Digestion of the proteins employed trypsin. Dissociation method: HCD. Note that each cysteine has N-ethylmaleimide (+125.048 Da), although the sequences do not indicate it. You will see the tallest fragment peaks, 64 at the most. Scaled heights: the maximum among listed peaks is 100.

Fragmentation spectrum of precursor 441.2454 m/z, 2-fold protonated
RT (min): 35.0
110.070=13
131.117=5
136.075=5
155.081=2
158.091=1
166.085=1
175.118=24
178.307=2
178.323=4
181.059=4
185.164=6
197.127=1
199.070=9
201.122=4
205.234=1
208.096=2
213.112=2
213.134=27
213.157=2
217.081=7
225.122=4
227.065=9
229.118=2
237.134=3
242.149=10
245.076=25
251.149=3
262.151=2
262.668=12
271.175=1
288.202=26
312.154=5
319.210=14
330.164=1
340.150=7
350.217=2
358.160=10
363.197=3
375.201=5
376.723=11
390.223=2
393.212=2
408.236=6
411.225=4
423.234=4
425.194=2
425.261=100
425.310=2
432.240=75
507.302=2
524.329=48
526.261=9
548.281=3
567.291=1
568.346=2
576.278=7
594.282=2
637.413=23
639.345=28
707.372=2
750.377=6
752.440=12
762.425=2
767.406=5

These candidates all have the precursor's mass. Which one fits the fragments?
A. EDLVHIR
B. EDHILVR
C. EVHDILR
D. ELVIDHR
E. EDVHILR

(A)

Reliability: 99%
Peak labels:
  110.070 immonium H
  158.091 y(1)-NH3
  175.118 y(1)
  185.164 LV-CO internal
  201.122 DL-CO internal
  213.157 LV internal
  217.081 a(2)
  227.065 b(2)-H2O
  229.118 DL internal
  237.134 VH internal
  245.076 b(2)
  251.149 HI internal
  262.668 y(4) 2+
  271.175 y(2)-NH3
  288.202 y(2)
  319.210 y(5) 2+
  330.164 a(3)
  340.150 b(3)-H2O
  350.217 LVH internal
  358.160 b(3)
  376.723 y(6) 2+
  408.236 y(3)-NH3
  425.261 y(3)
  432.240 p-H2O 2+
  507.302 y(4)-NH3
  524.329 y(4)
  576.278 b(5)-H2O
  594.282 b(5)
  637.413 y(5)
  707.372 b(6)
  752.440 y(6)